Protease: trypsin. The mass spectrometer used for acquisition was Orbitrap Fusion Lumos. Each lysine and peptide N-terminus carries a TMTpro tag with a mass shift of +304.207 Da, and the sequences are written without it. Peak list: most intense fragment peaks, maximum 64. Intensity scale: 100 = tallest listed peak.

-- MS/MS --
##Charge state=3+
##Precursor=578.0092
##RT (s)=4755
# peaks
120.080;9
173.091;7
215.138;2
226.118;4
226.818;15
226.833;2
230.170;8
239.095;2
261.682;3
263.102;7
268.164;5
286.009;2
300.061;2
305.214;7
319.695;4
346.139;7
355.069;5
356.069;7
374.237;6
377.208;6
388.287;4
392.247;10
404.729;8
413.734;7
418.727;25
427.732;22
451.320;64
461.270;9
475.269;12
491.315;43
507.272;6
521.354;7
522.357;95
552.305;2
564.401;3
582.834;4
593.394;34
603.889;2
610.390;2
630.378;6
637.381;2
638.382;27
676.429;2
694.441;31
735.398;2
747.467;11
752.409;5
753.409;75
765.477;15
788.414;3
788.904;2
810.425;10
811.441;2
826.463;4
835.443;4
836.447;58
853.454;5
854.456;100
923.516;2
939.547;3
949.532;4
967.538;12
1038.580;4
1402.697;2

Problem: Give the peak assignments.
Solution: 451.320 -> y1+ +K; 522.357 -> y2+ +A; 261.682 -> y2++; 593.394 -> y3+ +A; 694.441 -> y4+ +T; 765.477 -> y5+ +A; 392.247 -> b1+ +S; 491.315 -> b2+ +V; 638.382 -> b3+ +F; 753.409 -> b4+ +D; 854.456 -> b5+ +T; 967.538 -> b6+ +L; 1038.580 -> b7+ +A; 676.429 -> y4-H2O+; 747.467 -> y5-H2O+; 374.237 -> y5-H2O++; 735.398 -> b4-H2O+; 836.447 -> b5-H2O+; 949.532 -> b6-H2O+; 610.390 -> a3+; 826.463 -> a5+; 939.547 -> a6+; 173.091 -> internal-AT; 215.138 -> internal-TL; 263.102 -> internal-FD; 120.080 -> immonium F; 305.214 -> intact tag

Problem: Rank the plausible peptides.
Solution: SVFDTLATAAK
Certainty: confident

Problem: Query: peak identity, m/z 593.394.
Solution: m/z: 593.394 | Ion: y3+ | Description: the last 3 residues (AAK), charge 1+